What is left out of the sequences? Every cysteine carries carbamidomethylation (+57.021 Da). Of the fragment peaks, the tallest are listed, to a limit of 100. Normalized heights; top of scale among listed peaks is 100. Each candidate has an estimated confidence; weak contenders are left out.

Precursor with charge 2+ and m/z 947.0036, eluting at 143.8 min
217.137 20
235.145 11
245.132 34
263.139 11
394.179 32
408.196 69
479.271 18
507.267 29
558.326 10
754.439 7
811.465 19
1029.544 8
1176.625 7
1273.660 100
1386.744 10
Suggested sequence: IMYVIPFSMGPVGGPLSK
Assignment confidence: 99%
PTMs: none
Explained intensity: 100%
Bond coverage: 9 of 17
Taxon: Caenorhabditis elegans
Observed mass: 1891.993 Da
Stretches of unproven order: I1-M2, S8-M9, P11-V12, G13-K18
Assigned peaks:
  558.33 y(6)+
  754.44 y(8)+ +PV
  811.47 y(9)+ +G
  1029.54 y(11)+ +SM
  1176.63 y(12)+ +F
  1273.66 y(13)+ +P
  1386.74 y(14)+ +I
  245.13 b(2)+ +IM
  408.20 b(3)+ +Y
  507.27 b(4)+ +V
  217.14 a(2)+
  479.27 a(4)+
  235.15 internal YV-CO
  263.14 internal YV
  394.18 internal MYV

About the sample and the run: The sample under study is from Caenorhabditis elegans. The sample: material: whole animals, neuronal proteins labelled by TurboID; genotype: pkc-1(nj3) loss of function; pan-neuronal TurboID; time: young adult; extract: streptavidin-enriched proteins, total peptides. The digest was prepared with trypsin. Acquisition details: instrument Q Exactive HF, fragmentation HCD.